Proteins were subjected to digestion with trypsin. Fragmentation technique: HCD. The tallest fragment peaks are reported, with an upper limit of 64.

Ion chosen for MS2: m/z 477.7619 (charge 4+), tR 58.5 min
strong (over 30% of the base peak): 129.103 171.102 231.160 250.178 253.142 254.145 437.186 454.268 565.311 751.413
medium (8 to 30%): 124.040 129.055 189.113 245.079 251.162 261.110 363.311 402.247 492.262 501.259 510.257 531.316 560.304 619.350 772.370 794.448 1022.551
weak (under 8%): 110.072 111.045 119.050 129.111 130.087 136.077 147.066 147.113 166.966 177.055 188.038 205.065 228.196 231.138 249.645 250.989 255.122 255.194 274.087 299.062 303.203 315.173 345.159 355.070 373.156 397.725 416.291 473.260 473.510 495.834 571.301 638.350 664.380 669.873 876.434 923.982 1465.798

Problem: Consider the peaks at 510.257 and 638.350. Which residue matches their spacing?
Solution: Gap 128.093: lysine (K), residue mass 128.095.

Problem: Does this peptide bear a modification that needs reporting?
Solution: Nope.

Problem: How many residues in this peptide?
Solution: 17 residues in total.

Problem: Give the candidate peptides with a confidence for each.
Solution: TKGFHTTIDIGVKYAEK
Confidence in the match: 99%

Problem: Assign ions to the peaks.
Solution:
- y1-H2O, 129.103
- y8++, 454.268
- y4, 510.257
- b9++, 501.259
- y13+++, 492.262
- y7, 794.448
- y15+++, 560.304
- y9, 1022.551
- y1, 147.113
- precursor-H2O++++, 473.260
- imm(H), 110.072
- precursor-NH3++++, 473.510
- y1-NH3, 130.087
- y5, 638.350
- imm(Y), 136.077
- y7++, 397.725
- b5, 571.301

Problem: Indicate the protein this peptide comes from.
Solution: Calponin-3 (CNN3, Q15417), residues 131 to 147.

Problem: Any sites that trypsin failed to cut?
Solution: 2 altogether: after K2 and K13.